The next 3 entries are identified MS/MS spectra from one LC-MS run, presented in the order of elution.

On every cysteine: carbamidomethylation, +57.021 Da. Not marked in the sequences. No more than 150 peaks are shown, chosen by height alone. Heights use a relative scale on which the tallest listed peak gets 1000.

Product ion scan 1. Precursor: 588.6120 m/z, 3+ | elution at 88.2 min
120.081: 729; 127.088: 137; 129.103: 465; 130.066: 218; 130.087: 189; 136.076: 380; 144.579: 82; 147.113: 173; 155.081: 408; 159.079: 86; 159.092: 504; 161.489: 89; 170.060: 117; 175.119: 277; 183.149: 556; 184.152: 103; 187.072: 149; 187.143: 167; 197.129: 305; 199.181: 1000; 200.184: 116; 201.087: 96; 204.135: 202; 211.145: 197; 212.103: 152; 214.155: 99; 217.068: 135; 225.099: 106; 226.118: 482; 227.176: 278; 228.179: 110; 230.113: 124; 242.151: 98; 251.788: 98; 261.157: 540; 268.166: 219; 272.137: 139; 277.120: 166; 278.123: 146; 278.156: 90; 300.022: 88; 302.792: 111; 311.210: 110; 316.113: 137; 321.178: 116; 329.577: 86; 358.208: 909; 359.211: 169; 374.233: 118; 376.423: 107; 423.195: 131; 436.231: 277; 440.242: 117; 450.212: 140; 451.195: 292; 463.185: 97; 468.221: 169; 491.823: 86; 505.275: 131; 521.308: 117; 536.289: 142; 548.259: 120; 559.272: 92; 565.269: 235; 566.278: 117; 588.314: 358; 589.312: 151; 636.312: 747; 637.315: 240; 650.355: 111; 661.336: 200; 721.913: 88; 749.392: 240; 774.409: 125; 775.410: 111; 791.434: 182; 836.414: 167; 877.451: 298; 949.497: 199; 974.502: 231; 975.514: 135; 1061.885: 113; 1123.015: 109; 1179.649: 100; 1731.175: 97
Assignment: PLTSHMGGYWEFPGGK
Confidence: 0.90
Precursor error: +0.3 ppm
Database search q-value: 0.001
Explained peaks:
y1	147.11
y2	204.14
y3	261.16
y4	358.21
y5	505.28
b2	211.15
b5	536.29
y1-H2O	129.10
y1-NH3	130.09
a2	183.15
int PGG	212.10
immonium F	120.08
immonium Y	136.08
immonium W	159.09
a2 isotope	184.15
y4 isotope	359.21

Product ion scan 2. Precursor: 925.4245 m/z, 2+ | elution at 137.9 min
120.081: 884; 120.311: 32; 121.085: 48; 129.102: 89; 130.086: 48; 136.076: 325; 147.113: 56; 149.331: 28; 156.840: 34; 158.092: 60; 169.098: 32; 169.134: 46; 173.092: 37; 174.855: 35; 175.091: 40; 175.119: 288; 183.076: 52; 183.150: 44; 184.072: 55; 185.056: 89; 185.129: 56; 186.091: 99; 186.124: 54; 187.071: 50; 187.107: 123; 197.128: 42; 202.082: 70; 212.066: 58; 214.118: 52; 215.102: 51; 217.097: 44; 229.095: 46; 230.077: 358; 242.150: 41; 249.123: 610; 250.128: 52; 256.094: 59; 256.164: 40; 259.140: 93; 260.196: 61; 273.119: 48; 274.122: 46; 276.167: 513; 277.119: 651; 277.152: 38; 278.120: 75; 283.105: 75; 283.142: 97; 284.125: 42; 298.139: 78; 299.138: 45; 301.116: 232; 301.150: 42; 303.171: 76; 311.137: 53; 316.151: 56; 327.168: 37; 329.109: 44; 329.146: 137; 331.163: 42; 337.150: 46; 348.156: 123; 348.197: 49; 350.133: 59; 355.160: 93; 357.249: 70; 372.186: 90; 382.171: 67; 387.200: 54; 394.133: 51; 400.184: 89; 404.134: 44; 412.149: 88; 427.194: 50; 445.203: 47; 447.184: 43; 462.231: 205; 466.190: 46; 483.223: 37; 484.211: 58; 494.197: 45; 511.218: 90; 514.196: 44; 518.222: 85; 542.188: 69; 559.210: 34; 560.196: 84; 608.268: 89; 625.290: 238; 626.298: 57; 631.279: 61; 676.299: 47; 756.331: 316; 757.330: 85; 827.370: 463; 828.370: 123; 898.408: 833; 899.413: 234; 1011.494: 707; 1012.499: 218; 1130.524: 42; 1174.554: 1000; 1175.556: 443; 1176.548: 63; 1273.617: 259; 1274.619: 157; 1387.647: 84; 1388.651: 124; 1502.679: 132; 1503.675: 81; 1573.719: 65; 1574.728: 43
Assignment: FEANN(deam)VYLAAMYGETR
Confidence: 0.95
Lower-ranked matches: FEAN(deam)NVYLAAMYGETR, 0.05
The fragments leave the site open.
Precursor error: -0.4 ppm
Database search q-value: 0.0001
Explained peaks, assuming the first:
y1	175.12
y2	276.17
y4	462.23
y5	625.29
y6	756.33
y7	827.37
y8	898.41
y9	1011.49
y10	1174.55
y11	1273.62
y12	1388.65
y13	1502.68
y14	1573.72
b2	277.12
b3	348.16
b6	676.30
y1-NH3	158.09
y2-NH3	259.14
y3-H2O	387.20
y4-NH3	445.20
y5-NH3	608.27
b5-H2O	559.21
b5-NH3	560.20
a2	249.12
int LA	185.13
int GE	187.07
int N(deam)V-CO	187.11
int NN(deam)-CO	202.08
int N(deam)V	215.10
int NN(deam)	230.08
int LAA	256.16
int AAM	274.12
int YL	277.15
int ANN(deam)	301.12
int NN(deam)V	329.15
int YGE	350.13
int ANN(deam)V	400.18
immonium F	120.08
immonium Y	136.08
immonium F isotope	121.09
a2 isotope	250.13
b2 isotope	278.12
y5 isotope	626.30
y6 isotope	757.33
y7 isotope	828.37
y8 isotope	899.41
y9 isotope	1012.50
y10 isotope	1175.56
y11 isotope	1274.62
y13 isotope	1503.68
y14 isotope	1574.73

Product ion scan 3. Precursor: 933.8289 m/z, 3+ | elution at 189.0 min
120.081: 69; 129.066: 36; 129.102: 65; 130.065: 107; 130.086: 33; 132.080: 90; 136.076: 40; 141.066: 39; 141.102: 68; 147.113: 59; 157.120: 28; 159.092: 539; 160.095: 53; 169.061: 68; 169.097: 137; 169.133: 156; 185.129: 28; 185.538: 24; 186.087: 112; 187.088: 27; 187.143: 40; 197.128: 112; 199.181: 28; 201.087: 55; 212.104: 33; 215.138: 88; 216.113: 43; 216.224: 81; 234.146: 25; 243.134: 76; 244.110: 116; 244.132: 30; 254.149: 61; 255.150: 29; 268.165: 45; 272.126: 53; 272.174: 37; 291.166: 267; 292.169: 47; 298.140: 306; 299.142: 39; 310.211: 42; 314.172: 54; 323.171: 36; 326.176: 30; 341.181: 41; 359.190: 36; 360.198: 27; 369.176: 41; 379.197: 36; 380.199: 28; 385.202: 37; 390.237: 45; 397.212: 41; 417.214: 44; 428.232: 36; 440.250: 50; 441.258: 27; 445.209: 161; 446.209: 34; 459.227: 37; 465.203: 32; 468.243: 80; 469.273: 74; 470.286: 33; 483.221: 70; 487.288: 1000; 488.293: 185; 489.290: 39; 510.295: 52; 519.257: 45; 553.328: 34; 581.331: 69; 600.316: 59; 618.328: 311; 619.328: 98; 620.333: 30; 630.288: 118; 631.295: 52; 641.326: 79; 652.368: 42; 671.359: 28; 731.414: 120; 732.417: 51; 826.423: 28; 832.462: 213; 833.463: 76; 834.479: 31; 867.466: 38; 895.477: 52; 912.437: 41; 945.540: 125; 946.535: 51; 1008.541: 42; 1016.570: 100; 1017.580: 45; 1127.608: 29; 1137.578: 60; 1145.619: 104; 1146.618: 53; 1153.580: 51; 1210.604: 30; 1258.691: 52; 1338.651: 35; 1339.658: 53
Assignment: GQPAEFPVNGVIAGW(ox)IEALTLMPVGSK via the M+2 peak
Confidence: 0.90
Explained peaks:
y1	147.11
y2	234.15
y3	291.17
y4	390.24
y5	487.29
y6	618.33
y7	731.41
y8	832.46
y9	945.54
y10	1016.57
y11	1145.62
y12	1258.69
b2	186.09
b5	483.22
b6	630.29
y1-H2O	129.10
y1-NH3	130.09
y5-H2O	469.27
y6-H2O	600.32
y11-H2O	1127.61
b2-NH3	169.06
b5-H2O	465.20
int AG	129.07
int PA-CO	141.10
int PA	169.10
int PV-CO	169.13
int IA	185.13
int LT-CO	187.14
int PV	197.13
int AE	201.09
int LT	215.14
int IE	243.13
int PVG	254.15
int PAE	298.14
int IEA	314.17
int PVGS	341.18
int W(ox)IE	445.21
int PAEFPV	641.33
immonium F	120.08
immonium W	159.09
immonium W isotope	160.10
b2 isotope	187.09
y3 isotope	292.17
int PAE isotope	299.14
int W(ox)IE isotope	446.21
y5 isotope	488.29
y6 isotope	619.33
y6 2nd isotope	620.33
b6 isotope	631.30
y7 isotope	732.42
y8 isotope	833.46
y10 isotope	1017.58
y11 isotope	1146.62

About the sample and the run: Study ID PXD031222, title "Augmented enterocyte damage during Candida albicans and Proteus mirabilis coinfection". Species listed for the study: Candida albicans and Proteus mirabilis HI4320. Sample details: strain: HI4320; medium: KBM cell culture medium; treatment: none (unconditioned medium); time: 5 h. enzyme=trypsin. The mass spectrometer was Q Exactive HF.